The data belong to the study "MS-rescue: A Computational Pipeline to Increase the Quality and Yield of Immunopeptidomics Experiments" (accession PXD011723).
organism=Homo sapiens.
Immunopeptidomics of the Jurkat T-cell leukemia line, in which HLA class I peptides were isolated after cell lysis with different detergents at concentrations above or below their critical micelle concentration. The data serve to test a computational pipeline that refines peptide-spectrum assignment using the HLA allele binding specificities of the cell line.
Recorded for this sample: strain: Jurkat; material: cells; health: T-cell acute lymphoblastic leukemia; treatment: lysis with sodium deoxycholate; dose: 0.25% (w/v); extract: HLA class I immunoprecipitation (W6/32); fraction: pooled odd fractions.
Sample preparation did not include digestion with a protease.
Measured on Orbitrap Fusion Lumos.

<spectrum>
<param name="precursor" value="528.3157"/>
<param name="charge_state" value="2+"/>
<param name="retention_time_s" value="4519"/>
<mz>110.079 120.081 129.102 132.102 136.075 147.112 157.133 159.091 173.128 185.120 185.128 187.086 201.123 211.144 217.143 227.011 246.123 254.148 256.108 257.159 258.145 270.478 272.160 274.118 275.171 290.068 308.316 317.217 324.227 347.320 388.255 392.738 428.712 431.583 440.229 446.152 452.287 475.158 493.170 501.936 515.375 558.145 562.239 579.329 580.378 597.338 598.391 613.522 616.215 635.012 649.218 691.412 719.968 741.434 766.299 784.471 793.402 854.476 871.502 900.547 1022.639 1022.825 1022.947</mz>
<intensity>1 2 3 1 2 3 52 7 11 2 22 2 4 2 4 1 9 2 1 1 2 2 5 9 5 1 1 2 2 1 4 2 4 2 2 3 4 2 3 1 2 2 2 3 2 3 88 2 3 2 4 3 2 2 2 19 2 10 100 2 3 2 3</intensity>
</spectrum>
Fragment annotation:
- y1, 147.112
- y2, 275.171
- y3, 388.255
- y5, 598.391
- y6, 784.471
- y6++, 392.738
- y7, 871.502
- b2, 185.128
- b3, 272.160
- y1-H2O, 129.102
- y2-H2O, 257.159
- y2-NH3, 258.145
- y7-NH3, 854.476
- b3-H2O, 254.148
- b4-H2O, 440.229
- a2, 157.133
- internal IS-CO, 173.128
- internal IS, 201.123
- internal PL, 211.144
- internal SW-CO, 246.123
- internal SW-H2O, 256.108
- internal SW, 274.118
- internal PLL, 324.227
- internal PLLQ, 452.287
- W immonium, 159.091
Call: AISWPLLQK (99%)
Modifications: none; Calculated mass: 1054.6175 Da; Precursor mass error: -0.6 ppm; Share of listed intensity explained: 82%; Protein match: WD repeat and HMG-box DNA-binding protein 1 (WDHD1, O75717); Position in protein: 171-179; Order not fixed by the main ion series: A1-I2, P5-L6